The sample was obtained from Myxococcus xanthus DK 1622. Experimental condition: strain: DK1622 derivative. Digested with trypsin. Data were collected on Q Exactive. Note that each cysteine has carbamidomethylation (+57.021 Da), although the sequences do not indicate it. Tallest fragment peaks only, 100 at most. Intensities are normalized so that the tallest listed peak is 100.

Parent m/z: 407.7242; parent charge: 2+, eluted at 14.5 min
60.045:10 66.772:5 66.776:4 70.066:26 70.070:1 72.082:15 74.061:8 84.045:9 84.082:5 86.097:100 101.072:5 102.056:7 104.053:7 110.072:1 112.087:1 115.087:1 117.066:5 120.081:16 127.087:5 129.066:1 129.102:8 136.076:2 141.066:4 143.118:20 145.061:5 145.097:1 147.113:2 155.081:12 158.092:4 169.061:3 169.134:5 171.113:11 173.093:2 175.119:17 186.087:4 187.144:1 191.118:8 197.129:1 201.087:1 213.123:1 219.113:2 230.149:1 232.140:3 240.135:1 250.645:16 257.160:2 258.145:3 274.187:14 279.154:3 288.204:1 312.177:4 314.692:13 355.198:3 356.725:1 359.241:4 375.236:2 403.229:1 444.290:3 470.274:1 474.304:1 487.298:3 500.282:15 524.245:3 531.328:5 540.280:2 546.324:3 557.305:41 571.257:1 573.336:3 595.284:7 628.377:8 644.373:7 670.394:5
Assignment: SGLGPEVR
Chance of being right: 0.99
Next best: none
Modified residues: none
Chemical formula: C34H59N11O12
Intensity explained: 66%
Backbone bonds with an ion: 6 of 7
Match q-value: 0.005
Species: Myxococcus xanthus
Identified fragments: 60.05 is a1 | 70.07 is immonium P | 72.08 is immonium V | 84.05 is immonium E-H2O | 86.10 is immonium L/I | 102.06 is immonium E | 112.09 is immonium R-NH3 | 117.07 is a2 | 127.09 is internal-GP-CO | 143.12 is internal-GL-CO | 145.06 is b2 | 155.08 is internal-GP | 158.09 is y1-NH3 | 171.11 is internal-GL | 175.12 is y1 | 230.15 is a3 | 240.14 is b3-H2O | 250.65 is y4++ | 257.16 is y2-NH3 | 258.15 is b3 | 274.19 is y2 | 279.15 is y5++ | 403.23 is y3 | 500.28 is y4 | 540.28 is y5-NH3 | 557.31 is y5 | 670.39 is y6